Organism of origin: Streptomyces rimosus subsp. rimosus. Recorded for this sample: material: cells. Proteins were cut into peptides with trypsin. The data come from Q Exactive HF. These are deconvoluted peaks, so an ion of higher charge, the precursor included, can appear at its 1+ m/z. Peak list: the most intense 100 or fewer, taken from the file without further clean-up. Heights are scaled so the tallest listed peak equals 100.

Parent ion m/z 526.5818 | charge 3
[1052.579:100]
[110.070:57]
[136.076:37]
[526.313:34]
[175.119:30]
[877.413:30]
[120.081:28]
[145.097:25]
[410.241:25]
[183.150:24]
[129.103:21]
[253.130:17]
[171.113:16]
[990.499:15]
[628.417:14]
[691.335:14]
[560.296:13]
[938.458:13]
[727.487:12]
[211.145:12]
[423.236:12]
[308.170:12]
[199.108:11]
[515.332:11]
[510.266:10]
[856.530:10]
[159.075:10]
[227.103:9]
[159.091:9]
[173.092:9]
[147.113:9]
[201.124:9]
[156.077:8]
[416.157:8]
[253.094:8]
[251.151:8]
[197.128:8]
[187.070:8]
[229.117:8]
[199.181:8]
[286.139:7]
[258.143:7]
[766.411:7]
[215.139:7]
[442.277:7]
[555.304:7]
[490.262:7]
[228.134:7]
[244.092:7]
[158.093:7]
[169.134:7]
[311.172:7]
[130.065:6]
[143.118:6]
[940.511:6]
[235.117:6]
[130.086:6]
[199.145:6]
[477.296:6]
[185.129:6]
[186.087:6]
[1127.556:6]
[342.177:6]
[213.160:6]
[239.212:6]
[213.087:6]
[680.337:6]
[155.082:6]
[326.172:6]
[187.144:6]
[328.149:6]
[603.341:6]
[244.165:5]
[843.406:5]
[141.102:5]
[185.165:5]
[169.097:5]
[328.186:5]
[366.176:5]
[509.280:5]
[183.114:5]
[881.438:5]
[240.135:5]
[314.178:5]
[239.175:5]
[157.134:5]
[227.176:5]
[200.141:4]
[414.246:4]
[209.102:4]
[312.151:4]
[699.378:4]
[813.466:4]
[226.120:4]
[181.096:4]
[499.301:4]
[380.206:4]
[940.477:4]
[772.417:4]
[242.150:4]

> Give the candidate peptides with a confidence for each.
{"TAYDHLWMHFTR": "near certain"}

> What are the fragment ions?
* 110.070 = imm(H)
* 120.081 = imm(F)
* 136.076 = imm(Y)
* 145.097 = a2
* 155.082 = b2-H2O
* 158.093 = y1-NH3
* 159.091 = imm(W)
* 173.092 = b2
* 175.119 = y1
* 366.176 = int(DHL)
* 416.157 = int(YDH)
* 423.236 = y3
* 560.296 = y4
* 691.335 = y5
* 877.413 = y6
* 990.499 = y7
* 1127.556 = y8

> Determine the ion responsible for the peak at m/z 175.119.
That peak, m/z 175.119, is y1: the last residue (R), charge 1+.

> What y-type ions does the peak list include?
y1, y3, y4, y5, y6, y7 and y8.